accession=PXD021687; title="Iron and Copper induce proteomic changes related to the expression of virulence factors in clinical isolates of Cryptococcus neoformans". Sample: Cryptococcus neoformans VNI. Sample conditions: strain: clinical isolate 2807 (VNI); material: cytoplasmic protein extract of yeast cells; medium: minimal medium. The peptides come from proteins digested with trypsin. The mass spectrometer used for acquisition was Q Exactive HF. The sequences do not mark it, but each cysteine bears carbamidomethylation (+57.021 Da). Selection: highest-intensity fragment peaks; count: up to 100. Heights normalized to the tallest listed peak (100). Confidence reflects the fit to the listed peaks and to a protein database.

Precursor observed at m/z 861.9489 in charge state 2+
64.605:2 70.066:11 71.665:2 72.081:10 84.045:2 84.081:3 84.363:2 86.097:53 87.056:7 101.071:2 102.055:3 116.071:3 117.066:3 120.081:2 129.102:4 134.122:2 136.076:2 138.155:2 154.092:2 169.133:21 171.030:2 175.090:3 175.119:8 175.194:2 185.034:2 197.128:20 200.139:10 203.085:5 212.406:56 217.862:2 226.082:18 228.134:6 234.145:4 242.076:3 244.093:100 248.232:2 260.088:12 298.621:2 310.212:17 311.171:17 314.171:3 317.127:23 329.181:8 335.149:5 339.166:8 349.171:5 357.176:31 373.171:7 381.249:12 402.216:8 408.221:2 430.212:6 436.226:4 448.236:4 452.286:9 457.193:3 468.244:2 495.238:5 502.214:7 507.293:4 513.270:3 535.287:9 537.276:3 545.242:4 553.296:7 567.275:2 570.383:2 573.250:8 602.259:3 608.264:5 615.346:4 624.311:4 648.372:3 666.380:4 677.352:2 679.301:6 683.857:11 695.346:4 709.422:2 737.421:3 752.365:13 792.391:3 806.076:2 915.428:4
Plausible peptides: {"ENIPVLAAYGASTFNR": "probable"}
Modified residues: none
Calculated monoisotopic mass: 1721.8737 Da
Precursor mass error: +5.5 ppm
Explained intensity: 62%
Backbone bonds with an ion: 12 of 15
Species: Cryptococcus neoformans
Neutral mass: 1721.883 Da
Stretches of unproven order: E1-N2, P4-V5, F14-N15
Annotated peaks:
* 175.119 = y1
* 436.226 = y3
* 537.276 = y4
* 624.311 = y5
* 695.346 = y6
* 752.365 = y7
* 915.428 = y8
* 683.857 = y13 2+
* 244.093 = b2
* 357.176 = b3
* 553.296 = b5
* 666.380 = b6
* 737.421 = b7
* 226.082 = b2-H2O
* 339.166 = b3-H2O
* 535.287 = b5-H2O
* 648.372 = b6-H2O
* 102.055 = a1
* 329.181 = a3
* 709.422 = a7
* 169.133 = int(PV-CO)
* 197.128 = int(PV)
* 200.139 = int(NI-CO)
* 228.134 = int(NI)
* 310.212 = int(IPV)
* 381.249 = int(PVLA)
* 452.286 = int(PVLAA)
* 615.346 = int(PVLAAY)
* 70.066 = imm P
* 72.081 = imm V
* 84.045 = imm E-H2O
* 86.097 = imm L/I
* 87.056 = imm N
* 120.081 = imm F
* 136.076 = imm Y